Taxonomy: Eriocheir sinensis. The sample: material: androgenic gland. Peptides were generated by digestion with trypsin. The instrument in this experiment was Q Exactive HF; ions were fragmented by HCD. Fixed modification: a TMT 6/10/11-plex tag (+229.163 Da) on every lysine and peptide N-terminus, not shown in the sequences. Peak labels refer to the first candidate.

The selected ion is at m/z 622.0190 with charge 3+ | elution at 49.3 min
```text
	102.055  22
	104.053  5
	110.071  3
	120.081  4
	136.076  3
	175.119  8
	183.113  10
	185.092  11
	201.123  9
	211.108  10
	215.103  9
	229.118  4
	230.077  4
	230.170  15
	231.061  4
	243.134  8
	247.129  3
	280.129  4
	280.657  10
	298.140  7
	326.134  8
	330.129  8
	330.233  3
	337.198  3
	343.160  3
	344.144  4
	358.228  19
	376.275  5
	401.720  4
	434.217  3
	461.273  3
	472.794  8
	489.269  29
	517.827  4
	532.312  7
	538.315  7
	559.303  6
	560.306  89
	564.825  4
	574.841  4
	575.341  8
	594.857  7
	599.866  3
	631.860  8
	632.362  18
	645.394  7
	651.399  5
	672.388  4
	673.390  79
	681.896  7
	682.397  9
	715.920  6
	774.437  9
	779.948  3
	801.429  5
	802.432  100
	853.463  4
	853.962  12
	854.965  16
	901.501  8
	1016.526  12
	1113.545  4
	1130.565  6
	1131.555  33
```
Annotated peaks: 175.119 = y(1) | 434.217 = y(3) | 472.794 = b(4)²⁺ | 538.315 = b(5)²⁺ | 594.857 = b(6)²⁺ | 651.399 = b(7)²⁺ | 715.920 = b(8)²⁺ | 779.948 = b(9)²⁺ | 1130.565 = y(9)-H2O | 1131.555 = y(9)-NH3 | 102.055 = imm E | 104.053 = imm M | 230.170 = intact tag
Candidates:
1. EKVEMILEQMR, 90%
Mods: only the fixed ones
Molecular formula: C75[13C]8H144N18[15N]2O23S2
Calculated mass: 1863.0364 Da
Intensity explained: 17%
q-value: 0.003
Observed mass: 1863.035 Da
Stretches of unproven order: E1-E4